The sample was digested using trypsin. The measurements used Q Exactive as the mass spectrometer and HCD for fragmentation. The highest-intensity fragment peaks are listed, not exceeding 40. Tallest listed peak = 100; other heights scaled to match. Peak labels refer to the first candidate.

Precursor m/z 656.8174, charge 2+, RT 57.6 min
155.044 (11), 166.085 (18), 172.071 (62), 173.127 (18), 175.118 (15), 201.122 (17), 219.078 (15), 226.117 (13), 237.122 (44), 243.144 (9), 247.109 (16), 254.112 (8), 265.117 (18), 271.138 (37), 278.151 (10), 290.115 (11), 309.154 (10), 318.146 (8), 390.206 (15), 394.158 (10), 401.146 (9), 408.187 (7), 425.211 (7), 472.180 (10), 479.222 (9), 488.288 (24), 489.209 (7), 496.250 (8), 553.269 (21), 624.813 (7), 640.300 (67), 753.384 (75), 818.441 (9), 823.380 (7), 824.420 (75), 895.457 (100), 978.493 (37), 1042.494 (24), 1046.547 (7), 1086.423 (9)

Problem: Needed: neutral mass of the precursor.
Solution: The value is 1311.620 Da, the product of (m/z − 1.00728) and 2.

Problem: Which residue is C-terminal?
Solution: Residue: arginine (R).

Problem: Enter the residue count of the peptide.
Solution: 12 residues long.

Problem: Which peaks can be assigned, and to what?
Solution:
155.04	b2-NH3+
172.07	b2+
173.13	int. LS-CO
175.12	y1+
201.12	int. LS
219.08	int. M(ox)A
237.12	int. YT-CO
243.14	a3+
247.11	int. VM(ox)
254.11	b3-NH3+
265.12	int. YT
271.14	b3+
290.12	int. M(ox)AA
318.15	int. VM(ox)A
390.21	y3+
401.15	b4-NH3+
425.21	b5-CH4SO+
472.18	b5-NH3+
489.21	b5+
496.25	b6-CH4SO+
553.27	y4+
624.81	parent-CH4SO++
640.30	y5+
753.38	y6+
824.42	y7+
895.46	y8+
978.49	y9-CH4SO+
1042.49	y9+

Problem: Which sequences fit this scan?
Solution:
- GNVM(ox)AALSYTNR | 99%

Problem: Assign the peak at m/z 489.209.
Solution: The peak at m/z 489.209 belongs to b5+, i.e. the first 5 residues (GNVMA), charge 1+.

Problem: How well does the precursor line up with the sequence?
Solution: Expected m/z 656.8193; deviation -3.0 ppm.

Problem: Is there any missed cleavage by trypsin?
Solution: None present.

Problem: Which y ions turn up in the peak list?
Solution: y1, y3, y4, y5, y6, y7, y8 and y9.